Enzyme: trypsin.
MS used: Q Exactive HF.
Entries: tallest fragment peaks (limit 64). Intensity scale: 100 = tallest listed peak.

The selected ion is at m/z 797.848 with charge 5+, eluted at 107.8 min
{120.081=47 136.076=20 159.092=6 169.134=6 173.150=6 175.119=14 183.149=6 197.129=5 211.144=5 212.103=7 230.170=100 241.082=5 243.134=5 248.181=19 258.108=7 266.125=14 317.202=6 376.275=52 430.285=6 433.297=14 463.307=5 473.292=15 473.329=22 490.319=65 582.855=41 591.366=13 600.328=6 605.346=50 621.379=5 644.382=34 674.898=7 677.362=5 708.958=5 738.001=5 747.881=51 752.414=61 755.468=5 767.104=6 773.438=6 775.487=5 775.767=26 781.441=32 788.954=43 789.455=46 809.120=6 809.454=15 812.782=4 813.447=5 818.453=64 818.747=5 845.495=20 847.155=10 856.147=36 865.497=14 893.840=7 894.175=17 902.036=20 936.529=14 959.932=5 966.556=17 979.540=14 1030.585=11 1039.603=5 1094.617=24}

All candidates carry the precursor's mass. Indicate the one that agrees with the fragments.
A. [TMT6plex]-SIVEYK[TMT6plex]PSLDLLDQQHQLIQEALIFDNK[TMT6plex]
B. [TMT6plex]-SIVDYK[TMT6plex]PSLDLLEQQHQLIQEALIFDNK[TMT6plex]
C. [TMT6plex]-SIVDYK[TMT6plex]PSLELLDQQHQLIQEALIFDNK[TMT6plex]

It's B: [TMT6plex]-SIVDYK[TMT6plex]PSLDLLEQQHQLIQEALIFDNK[TMT6plex].

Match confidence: 0.99
Fragment assignments: intact tag = 230.170 | y2 = 490.319 | b17³⁺ = 818.453 | y4 = 752.414 | y1 = 376.275 | y3 = 605.346 | immonium F = 120.081 | b10²⁺ iso1 = 789.455 | b10²⁺ = 788.954 | b6²⁺ = 582.855 | b18³⁺ = 856.147 | b4 = 644.382 | b16³⁺ = 775.767 | b15²⁺ = 1094.617 | b11²⁺ = 845.495 | b12²⁺ = 902.036 | immonium Y = 136.076 | b13²⁺ = 966.556 | b19³⁺ iso1 = 894.175 | y2-NH3 = 473.292 | QH internal = 266.125 | b20³⁺ = 936.529 | b21³⁺ = 979.540 | y5 = 865.497 | b14²⁺ = 1030.585 | EQ internal = 258.108 | b19³⁺ = 893.840 | b8²⁺ = 674.898 | b2 = 430.285 | b1 = 317.202 | LE internal = 243.134